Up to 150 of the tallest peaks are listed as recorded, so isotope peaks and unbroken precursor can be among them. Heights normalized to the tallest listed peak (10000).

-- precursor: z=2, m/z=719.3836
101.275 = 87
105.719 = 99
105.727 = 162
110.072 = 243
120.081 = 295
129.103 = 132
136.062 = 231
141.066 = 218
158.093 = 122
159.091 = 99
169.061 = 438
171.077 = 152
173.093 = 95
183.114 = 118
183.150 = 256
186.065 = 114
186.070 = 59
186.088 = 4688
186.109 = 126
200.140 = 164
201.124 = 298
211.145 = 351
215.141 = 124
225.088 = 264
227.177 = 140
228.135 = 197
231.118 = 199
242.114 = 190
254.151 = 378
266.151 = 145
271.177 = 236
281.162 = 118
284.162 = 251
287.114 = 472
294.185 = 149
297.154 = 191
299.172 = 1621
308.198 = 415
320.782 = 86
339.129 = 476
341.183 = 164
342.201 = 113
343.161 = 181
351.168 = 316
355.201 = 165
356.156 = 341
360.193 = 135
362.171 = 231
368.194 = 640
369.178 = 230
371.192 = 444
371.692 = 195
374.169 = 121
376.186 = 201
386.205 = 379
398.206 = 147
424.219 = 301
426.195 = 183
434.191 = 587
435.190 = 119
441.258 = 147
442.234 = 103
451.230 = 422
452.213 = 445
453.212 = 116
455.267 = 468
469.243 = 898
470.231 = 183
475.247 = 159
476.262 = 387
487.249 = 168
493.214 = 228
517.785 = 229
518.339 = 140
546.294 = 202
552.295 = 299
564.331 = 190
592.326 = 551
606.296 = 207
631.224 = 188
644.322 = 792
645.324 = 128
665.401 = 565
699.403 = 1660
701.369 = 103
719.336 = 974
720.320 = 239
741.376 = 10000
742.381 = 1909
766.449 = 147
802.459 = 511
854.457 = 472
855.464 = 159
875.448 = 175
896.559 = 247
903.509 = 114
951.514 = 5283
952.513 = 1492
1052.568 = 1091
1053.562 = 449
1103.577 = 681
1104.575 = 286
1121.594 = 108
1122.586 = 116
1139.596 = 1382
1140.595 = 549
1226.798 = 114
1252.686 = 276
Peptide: ANLSTPLPPIFHM
Probability correct: 99%
Theoretical neutral mass: 1436.7486 Da | Precursor mass error: +2.8 ppm | Share of listed intensity explained: 73% | Protein match: Carbon monoxide dehydrogenase (SAMN02745219_00985, A0A1M6DNM0) | Specificity: one end was not made by the enzyme | Residues whose order the peaks leave open: A1-N2, P9-I10, H12-M13
Assigned peaks:
m/z 287.114: y2
m/z 434.191: y3
m/z 644.322: y5
m/z 741.376: y6
m/z 371.192: y6^2+
m/z 854.457: y7
m/z 951.514: y8
m/z 476.262: y8^2+
m/z 1052.568: y9
m/z 1139.596: y10
m/z 1252.686: y11
m/z 186.088: b2
m/z 299.172: b3
m/z 386.205: b4
m/z 487.249: b5
m/z 517.785: y9-H2O^2+
m/z 1121.594: y10-H2O
m/z 169.061: b2-NH3
m/z 281.162: b3-H2O
m/z 368.194: b4-H2O
m/z 369.178: b4-NH3
m/z 469.243: b5-H2O
m/z 470.231: b5-NH3
m/z 158.093: a2
m/z 271.177: a3
m/z 183.114: LS-H2O internal
m/z 183.150: PL-CO internal
m/z 200.140: NL-CO internal
m/z 201.124: LS internal
m/z 211.145: PL internal
m/z 228.135: NL internal
m/z 308.198: PLP internal
m/z 455.267: PPIF internal
m/z 592.326: PPIFH internal
m/z 665.401: PLPPIF internal
m/z 110.072: imm(H)
m/z 120.081: imm(F)
m/z 371.692: y6^2+ 13C
m/z 645.324: y5 13C
m/z 742.381: y6 13C
m/z 855.464: y7 13C
m/z 952.513: y8 13C
m/z 1053.562: y9 13C
m/z 1140.595: y10 13C

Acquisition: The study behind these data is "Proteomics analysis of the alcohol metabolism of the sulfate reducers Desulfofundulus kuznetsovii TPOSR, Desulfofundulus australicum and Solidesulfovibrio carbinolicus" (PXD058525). The sample: organism: Desulfofundulus kuznetsovii; strain: TPOSR; material: cells; genotype: wild type; treatment: electron donor: lactate (control); dose: 20 mM; time: mid-exponential phase; setting: 55 °C. The peptides result from digestion with trypsin. The spectra come from Orbitrap Exploris 480, and fragmentation was by HCD.